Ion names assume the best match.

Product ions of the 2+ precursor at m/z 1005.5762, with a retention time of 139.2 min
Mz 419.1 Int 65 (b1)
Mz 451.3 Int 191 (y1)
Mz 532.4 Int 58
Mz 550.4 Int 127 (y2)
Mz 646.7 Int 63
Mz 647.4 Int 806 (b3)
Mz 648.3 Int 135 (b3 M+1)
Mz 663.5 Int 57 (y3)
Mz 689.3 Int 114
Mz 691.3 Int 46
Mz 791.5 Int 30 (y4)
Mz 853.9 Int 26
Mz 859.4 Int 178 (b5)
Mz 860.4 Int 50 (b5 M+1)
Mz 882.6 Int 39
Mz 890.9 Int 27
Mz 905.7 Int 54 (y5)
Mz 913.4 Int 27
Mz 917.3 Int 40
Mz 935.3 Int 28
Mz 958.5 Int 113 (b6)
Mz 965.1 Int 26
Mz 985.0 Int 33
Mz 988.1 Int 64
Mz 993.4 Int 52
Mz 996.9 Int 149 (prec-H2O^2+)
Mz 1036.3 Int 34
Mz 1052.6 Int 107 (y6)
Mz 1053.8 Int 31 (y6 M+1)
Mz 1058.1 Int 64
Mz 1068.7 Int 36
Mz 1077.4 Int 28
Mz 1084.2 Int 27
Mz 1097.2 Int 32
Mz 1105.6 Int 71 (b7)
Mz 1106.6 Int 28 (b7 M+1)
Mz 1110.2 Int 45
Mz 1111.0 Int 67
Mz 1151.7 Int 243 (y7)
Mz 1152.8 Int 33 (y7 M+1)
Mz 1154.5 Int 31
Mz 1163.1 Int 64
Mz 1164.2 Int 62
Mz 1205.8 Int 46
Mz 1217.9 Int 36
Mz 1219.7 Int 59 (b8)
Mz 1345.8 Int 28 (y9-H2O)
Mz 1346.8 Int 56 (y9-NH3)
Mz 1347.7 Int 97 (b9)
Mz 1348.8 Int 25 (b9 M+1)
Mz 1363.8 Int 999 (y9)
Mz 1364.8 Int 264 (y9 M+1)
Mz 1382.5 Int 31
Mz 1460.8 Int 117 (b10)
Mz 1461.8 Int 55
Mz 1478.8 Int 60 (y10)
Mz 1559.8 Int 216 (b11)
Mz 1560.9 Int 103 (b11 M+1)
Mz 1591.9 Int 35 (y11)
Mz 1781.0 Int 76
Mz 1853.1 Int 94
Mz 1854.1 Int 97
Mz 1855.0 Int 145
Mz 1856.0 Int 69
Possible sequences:
- [+304.2071]-NLDPDVFNQIVK[+304.2071] (confidence 0.99)
Chemical formula: C79[13C]14H150N18[15N]4O26
Mass error: -3.2 ppm
Intensity explained: 72%
Bonds covered: 10 of 11
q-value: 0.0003

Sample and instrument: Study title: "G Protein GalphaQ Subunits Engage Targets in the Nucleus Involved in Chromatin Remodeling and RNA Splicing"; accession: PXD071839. The sample was taken from Homo sapiens. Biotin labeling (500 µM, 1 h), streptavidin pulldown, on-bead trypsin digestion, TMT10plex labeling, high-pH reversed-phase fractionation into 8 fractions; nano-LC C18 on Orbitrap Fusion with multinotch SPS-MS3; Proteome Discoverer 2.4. The sample: strain: HEK293A; material: cells; extract: streptavidin pulldown of biotinylated proteins; multiplexed conditions: Galphaq(Q209L)-TurboID, Galphaq(wild type)-TurboID, TurboID-CaaX control. Peptides were produced with trypsin as the protease. Spectra were acquired by CID fragmentation; the instrument was Orbitrap Fusion. MS2 resolution: low (0.5 m/z tolerance).